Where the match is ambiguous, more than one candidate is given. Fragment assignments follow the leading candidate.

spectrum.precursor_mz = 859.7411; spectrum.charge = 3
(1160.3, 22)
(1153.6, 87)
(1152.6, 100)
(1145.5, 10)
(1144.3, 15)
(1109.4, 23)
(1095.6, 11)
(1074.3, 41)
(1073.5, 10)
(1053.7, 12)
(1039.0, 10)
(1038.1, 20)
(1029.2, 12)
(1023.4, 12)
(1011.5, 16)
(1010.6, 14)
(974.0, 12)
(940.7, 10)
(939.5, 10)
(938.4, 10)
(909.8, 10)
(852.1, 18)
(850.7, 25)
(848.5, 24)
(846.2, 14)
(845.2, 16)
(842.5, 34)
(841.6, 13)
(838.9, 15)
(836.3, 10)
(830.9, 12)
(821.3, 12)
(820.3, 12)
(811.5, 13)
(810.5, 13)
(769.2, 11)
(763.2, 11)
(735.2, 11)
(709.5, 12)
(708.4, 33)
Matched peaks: none made
Candidates, best first: none found

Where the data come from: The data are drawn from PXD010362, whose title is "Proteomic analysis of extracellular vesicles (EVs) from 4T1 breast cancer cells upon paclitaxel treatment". Derived from Mus musculus. Mass spectrometer: LTQ Orbitrap Elite. Fragment masses are of low resolution, good to about 0.5 m/z.